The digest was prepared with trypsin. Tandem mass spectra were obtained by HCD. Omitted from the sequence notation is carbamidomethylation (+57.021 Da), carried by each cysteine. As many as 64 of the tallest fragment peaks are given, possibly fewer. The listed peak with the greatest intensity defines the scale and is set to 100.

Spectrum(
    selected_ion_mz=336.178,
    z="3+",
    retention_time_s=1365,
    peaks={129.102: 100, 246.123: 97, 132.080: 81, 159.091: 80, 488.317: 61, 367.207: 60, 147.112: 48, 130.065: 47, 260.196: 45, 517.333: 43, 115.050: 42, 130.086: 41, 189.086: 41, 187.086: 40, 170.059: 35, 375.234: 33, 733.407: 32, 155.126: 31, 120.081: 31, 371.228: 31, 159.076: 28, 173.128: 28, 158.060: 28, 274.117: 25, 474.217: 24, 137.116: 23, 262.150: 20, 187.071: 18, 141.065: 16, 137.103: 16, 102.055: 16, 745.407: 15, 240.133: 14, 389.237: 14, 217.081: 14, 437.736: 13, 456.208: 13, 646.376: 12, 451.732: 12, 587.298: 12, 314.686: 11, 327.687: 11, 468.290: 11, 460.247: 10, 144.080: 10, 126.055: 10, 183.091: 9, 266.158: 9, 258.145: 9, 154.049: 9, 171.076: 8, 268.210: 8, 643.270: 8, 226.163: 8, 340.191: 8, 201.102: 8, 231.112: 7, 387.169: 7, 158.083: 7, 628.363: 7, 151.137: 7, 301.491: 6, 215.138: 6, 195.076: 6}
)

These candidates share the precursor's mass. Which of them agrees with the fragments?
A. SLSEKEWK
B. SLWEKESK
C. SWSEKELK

The peptide is SWSEKELK (C).

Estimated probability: 99%
Ions assigned:
y1 +K: 147.11
y2 +L: 260.20
y3 +E: 389.24
y4 +K: 517.33
y5 +E: 646.38
y6 +S: 733.41
y6++: 367.21
y7++ +W: 460.25
b2 +SW: 274.12
y1-H2O: 129.10
y1-NH3: 130.09
y3-H2O: 371.23
y5-H2O: 628.36
y5-H2O++: 314.69
y7-NH3++: 451.73
a2: 246.12
int. SEKE: 474.22
imm. E: 102.06
imm. W: 159.09